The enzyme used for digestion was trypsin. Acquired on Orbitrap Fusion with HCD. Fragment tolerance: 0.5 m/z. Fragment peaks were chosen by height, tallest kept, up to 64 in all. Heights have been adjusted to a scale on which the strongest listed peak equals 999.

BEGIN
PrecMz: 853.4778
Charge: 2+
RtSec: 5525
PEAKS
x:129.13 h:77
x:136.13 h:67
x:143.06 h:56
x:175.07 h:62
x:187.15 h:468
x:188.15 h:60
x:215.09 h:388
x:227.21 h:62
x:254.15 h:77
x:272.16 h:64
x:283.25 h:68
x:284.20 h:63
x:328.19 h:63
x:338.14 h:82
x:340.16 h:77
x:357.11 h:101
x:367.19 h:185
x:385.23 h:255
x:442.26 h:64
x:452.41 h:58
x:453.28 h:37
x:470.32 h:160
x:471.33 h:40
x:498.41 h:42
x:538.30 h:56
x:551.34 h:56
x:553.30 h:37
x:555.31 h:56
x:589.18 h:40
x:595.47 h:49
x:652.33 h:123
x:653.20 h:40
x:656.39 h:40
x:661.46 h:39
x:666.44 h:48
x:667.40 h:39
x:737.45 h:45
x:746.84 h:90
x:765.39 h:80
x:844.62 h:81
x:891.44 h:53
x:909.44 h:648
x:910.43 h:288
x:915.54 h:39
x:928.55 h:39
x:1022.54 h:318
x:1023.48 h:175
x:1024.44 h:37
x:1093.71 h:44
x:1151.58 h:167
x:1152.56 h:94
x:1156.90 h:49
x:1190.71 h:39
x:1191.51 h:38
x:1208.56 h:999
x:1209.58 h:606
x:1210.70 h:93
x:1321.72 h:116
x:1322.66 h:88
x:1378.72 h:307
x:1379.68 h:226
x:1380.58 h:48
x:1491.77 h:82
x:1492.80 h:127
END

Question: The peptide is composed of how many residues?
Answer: 16 amino acid residues.

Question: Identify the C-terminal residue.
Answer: That is arginine (R).

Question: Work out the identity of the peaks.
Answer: 175.07 y1 +R | 338.14 y2 +Y | 551.34 y4 +NV | 652.33 y5 +T | 765.39 y6 +L | 909.44 y8 +GS | 1022.54 y9 +L | 1151.58 y10 +E | 1208.56 y11 +G | 1321.72 y12 +I | 661.46 y12++ | 1378.72 y13 +G | 1491.77 y14 +L | 746.84 y14++ | 215.09 b2 +TI | 328.19 b3 +L | 385.23 b4 +G | 498.41 b5 +I | 555.31 b6 +G | 891.44 y8-H2O | 1190.71 y11-H2O | 737.45 y14-H2O++ | 367.19 b4-H2O | 538.30 b6-NH3 | 666.44 b7-H2O | 187.15 a2 | 357.11 a4 | 470.32 a5 | 656.39 a7 | 844.62 p-H2O++ | 136.13 Y immonium | 653.20 y5 isotope | 910.43 y8 isotope | 1023.48 y9 isotope | 1152.56 y10 isotope | 1209.58 y11 isotope | 1322.66 y12 isotope | 1379.68 y13 isotope

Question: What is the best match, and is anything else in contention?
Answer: TILGIGELGSLTNVYR (firm, 99%)